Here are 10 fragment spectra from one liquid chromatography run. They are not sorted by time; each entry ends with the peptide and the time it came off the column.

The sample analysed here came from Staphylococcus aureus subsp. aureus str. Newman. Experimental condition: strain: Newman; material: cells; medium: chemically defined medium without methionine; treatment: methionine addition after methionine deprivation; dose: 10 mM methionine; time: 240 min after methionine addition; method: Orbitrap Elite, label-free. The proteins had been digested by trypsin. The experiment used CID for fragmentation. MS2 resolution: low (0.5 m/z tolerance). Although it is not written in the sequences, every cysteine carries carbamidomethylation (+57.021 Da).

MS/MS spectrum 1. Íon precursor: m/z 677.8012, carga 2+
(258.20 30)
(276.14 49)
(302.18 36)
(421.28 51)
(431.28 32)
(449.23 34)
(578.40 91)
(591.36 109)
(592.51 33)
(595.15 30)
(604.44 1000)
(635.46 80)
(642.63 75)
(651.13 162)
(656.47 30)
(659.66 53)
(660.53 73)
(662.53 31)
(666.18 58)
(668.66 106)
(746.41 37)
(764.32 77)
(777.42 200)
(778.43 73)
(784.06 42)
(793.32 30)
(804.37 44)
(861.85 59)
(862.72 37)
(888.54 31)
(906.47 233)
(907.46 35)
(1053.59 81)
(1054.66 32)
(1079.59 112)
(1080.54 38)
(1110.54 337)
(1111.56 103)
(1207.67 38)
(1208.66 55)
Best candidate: FPGFEGEWEEK, very high
Fragment annotation:
y2-H2O: 258.20
y2: 276.14
b3: 302.18
a4: 421.28
b4-H2O: 431.28
b4: 449.23
b5: 578.40
y4: 591.36
y4 M+1: 592.51
y10++: 604.44
b6: 635.46
parent-H2O++: 668.66
b7-H2O: 746.41
b7: 764.32
y6: 777.42
y6 M+1: 778.43
y7-H2O: 888.54
y7: 906.47
y7 M+1: 907.46
y8: 1053.59
y8 M+1: 1054.66
b9: 1079.59
b9 M+1: 1080.54
y9: 1110.54
y9 M+1: 1111.56
y10: 1207.67
b10: 1208.66
Recorded at 87.9 min

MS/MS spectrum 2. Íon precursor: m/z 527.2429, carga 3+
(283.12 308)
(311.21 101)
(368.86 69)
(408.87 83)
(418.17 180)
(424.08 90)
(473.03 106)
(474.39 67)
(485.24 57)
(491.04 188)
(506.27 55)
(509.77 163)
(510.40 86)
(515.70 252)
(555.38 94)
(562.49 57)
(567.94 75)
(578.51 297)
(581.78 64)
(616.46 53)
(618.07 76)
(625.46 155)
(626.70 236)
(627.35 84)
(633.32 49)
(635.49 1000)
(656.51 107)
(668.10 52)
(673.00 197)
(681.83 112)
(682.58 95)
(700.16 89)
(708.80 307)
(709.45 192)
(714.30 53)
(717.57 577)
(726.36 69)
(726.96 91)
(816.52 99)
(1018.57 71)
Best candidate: YFNHAMCTHSLAK, very high
Fragment annotation:
a2: 283.12
b2: 311.21
y7++: 408.87
y4 or y11-H2O+++: 418.17
y11+++: 424.08
y8++: 474.39
y9++: 509.77
y5: 555.38
b4: 562.49
y10++: 578.51
b9++: 581.78
b10++: 625.46
b5: 633.32
y11++: 635.49
y6: 656.51
b11-H2O++: 673.00
b11++: 681.83
y12++: 708.80
b12++: 717.57
y7: 816.52
y9: 1018.57
Recorded at 21.2 min

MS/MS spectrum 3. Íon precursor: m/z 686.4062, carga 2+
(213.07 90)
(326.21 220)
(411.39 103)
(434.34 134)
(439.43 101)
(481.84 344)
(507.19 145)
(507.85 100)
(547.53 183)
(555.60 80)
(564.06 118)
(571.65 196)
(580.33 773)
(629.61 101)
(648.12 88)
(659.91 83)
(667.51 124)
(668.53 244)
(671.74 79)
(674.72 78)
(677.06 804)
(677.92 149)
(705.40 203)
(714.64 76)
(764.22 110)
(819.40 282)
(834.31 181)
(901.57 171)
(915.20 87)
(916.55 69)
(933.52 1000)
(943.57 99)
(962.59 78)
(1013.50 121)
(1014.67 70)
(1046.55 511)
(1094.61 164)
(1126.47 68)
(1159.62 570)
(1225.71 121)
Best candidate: IVLINNGTLGMVK, very high
Fragment annotation:
b2: 213.07
b3: 326.21
a4: 411.39
y4: 434.34
b4: 439.43
y5: 547.53
y11++: 580.33
b6: 667.51
parent-H2O++: 677.06
y7: 705.40
y8: 819.40
y9-NH3: 916.55
y9: 933.52
y10: 1046.55
b11: 1126.47
y11: 1159.62
b12: 1225.71
Recorded at 87.9 min

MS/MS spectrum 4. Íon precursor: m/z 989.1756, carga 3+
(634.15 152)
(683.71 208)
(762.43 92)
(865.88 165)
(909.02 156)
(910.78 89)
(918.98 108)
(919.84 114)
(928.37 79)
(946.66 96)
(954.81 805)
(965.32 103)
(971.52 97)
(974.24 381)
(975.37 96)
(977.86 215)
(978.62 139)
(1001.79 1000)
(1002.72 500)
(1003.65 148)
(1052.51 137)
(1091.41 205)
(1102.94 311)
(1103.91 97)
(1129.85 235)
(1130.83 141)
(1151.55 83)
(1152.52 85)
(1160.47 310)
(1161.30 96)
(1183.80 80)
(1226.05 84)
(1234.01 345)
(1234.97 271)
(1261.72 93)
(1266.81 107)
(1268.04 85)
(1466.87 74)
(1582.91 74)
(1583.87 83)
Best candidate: ELEKFDTFTNFLDVHQPELAIVFGR, very high
Fragment annotation:
y11++: 634.15
y12++: 683.71
b6: 762.43
y22+++: 865.88
y16++: 928.37
b16-H2O++: 974.24
y9: 1001.79
y9 M+1: 1002.72
y18++: 1052.51
y19++: 1102.94
y10: 1129.85
y10 M+1: 1130.83
y20++: 1160.47
y21++: 1234.01
y11: 1266.81
b13-H2O: 1582.91
Recorded at 146.1 min

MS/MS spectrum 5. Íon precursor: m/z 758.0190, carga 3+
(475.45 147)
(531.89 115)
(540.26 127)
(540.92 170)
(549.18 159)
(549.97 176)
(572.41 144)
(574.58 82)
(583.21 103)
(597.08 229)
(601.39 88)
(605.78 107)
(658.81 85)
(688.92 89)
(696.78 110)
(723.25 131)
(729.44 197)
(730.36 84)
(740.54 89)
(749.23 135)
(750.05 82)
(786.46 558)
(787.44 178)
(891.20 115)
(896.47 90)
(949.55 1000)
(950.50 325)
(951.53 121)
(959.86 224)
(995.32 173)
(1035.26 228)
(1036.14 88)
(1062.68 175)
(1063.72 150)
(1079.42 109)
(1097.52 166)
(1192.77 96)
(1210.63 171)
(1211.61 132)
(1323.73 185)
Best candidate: AIVAHCEDNSLIYGGAMHEGK, very high
Fragment annotation:
y9++: 475.45
y10++: 531.89
b11-H2O++: 597.08
y5: 601.39
b11++: 605.78
y13++: 688.92
y19+++: 696.78
y7: 729.44
y7 M+1: 730.36
y8: 786.46
y8 M+1: 787.44
y16++: 891.20
b8: 896.47
y9: 949.55
y9 M+1: 950.50
y17++: 959.86
y18++: 995.32
b19++: 1035.26
y10: 1062.68
b10: 1097.52
b11: 1210.63
b11 M+1: 1211.61
b12: 1323.73
Recorded at 53.7 min

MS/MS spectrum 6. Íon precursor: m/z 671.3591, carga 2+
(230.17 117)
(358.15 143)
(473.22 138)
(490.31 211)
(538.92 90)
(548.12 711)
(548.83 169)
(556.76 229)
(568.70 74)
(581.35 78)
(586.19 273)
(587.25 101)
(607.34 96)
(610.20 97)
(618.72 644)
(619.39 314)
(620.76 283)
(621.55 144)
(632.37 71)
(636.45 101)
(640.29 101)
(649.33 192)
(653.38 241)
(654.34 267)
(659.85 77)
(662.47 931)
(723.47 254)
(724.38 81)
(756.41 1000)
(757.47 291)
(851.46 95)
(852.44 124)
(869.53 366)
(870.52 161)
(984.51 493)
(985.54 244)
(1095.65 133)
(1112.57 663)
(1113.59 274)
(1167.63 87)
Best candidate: TKQDIHETLTR, very high
Fragment annotation:
b2: 230.17
b3: 358.15
b4: 473.22
y4: 490.31
y9++: 556.76
b5: 586.19
b5 M+1: 587.25
y5: 619.39
y10++: 620.76
parent-H2O++: 662.47
b6: 723.47
b6 M+1: 724.38
y6: 756.41
y6 M+1: 757.47
y7-H2O: 851.46
b7: 852.44
y7: 869.53
y7 M+1: 870.52
y8: 984.51
y8 M+1: 985.54
y9-NH3: 1095.65
y9: 1112.57
y9 M+1: 1113.59
b10: 1167.63
Recorded at 14.1 min

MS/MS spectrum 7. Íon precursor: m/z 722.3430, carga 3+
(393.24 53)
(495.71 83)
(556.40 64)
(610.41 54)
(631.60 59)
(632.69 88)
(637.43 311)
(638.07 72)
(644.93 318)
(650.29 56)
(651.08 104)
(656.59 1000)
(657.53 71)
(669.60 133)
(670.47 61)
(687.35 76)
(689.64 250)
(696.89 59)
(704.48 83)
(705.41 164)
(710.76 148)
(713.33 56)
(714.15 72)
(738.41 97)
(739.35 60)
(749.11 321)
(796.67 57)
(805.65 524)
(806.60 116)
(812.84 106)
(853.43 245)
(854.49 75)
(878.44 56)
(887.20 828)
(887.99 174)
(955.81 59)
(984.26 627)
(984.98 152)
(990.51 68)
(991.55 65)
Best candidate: VVGHYISQQYHDQFNSSR, very high
Fragment annotation:
b4: 393.24
y8++: 495.71
b5: 556.40
y5: 610.41
y15+++: 637.43
y16+++ or b11++: 656.59
b6: 669.60
b6 M+1: 670.47
y17+++: 689.64
y11++ or b12-H2O++: 705.41
y6: 738.41
y6 M+1: 739.35
y12++: 749.11
y13++: 805.65
y7: 853.43
y7 M+1: 854.49
y14++: 887.20
y15++: 955.81
y16++: 984.26
y8: 990.51
Recorded at 36.1 min

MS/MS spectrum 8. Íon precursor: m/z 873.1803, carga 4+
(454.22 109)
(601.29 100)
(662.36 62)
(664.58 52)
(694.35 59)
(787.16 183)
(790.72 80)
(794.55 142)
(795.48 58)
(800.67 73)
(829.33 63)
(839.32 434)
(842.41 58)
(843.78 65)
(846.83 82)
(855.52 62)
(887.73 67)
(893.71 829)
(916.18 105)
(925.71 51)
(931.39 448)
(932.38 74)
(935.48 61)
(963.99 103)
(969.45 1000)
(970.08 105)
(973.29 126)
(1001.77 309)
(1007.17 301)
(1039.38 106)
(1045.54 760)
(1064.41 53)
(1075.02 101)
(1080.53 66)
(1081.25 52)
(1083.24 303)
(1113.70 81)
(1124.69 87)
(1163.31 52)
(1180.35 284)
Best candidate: ENIDLNIYRPLFGNGSSPDEWKDEVPSIER, very high
Fragment annotation:
b4-H2O: 454.22
y5: 601.29
y11++: 694.35
y21+++: 787.16
b7-H2O: 794.55
y13++: 800.67
y7: 829.33
y22+++: 839.32
y23+++ or b16-H2O++: 893.71
y16++: 916.18
y24+++: 931.39
b25+++ or y17-H2O++: 963.99
y25+++: 969.45
y17++: 973.29
y18++: 1001.77
y26+++: 1007.17
y27-H2O+++: 1039.38
y27+++: 1045.54
y19++: 1075.02
y28+++: 1083.24
b9-H2O: 1113.70
y21++: 1180.35
Recorded at 125.7 min

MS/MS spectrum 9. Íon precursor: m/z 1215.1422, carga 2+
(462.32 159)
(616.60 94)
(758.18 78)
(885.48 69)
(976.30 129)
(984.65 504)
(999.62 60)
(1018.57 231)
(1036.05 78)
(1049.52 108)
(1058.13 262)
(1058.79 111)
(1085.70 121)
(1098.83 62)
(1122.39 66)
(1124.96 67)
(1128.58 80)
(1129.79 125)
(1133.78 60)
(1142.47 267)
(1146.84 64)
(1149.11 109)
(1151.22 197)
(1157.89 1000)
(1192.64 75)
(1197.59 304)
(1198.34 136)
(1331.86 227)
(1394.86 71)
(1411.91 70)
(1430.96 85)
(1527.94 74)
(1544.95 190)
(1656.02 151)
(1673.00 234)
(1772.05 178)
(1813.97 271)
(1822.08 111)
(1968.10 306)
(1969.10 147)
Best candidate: DAKFPVVQNVNAQGETDKEVIK, very high
Fragment annotation:
b4: 462.32
y5: 616.60
b8: 885.48
y18++: 984.65
b9: 999.62
y9: 1018.57
b19++: 1036.05
y19++: 1058.13
b20++: 1085.70
b10: 1098.83
y20++: 1122.39
y10-H2O: 1128.58
y10-NH3: 1129.79
b21++: 1142.47
y10: 1146.84
y21++: 1157.89
y12: 1331.86
b13-NH3: 1394.86
b13: 1411.91
y13: 1430.96
y14-NH3: 1527.94
y14: 1544.95
y15-NH3: 1656.02
y15: 1673.00
y16: 1772.05
b17: 1813.97
y18: 1968.10
y18 M+1: 1969.10
Recorded at 64.6 min

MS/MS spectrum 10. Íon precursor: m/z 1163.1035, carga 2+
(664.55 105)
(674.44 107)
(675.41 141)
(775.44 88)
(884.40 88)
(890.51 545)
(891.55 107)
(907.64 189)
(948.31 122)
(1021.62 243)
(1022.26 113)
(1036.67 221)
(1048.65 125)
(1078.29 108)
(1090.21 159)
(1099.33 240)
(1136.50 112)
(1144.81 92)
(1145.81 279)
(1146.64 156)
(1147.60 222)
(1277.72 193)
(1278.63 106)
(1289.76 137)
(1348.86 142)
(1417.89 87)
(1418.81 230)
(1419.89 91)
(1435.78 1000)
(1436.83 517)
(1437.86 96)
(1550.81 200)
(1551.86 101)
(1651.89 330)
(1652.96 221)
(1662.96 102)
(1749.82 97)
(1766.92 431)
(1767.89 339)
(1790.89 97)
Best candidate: GIIFKDTDSALQENEELFKK, very high
Fragment annotation:
y5: 664.55
b6: 674.44
b7: 775.44
b8: 890.51
b8 M+1: 891.55
y7: 907.64
y16++: 948.31
y17++: 1021.62
y8: 1036.67
b10: 1048.65
y18++: 1078.29
b19++: 1090.21
y9-NH3: 1147.60
y10: 1277.72
y10 M+1: 1278.63
b12: 1289.76
y11: 1348.86
y12-H2O: 1417.89
b13: 1418.81
b13 M+1: 1419.89
y12: 1435.78
y12 M+1: 1436.83
y13: 1550.81
y13 M+1: 1551.86
y14: 1651.89
y14 M+1: 1652.96
y15-NH3: 1749.82
y15: 1766.92
y15 M+1: 1767.89
b16: 1790.89
Recorded at 87.6 min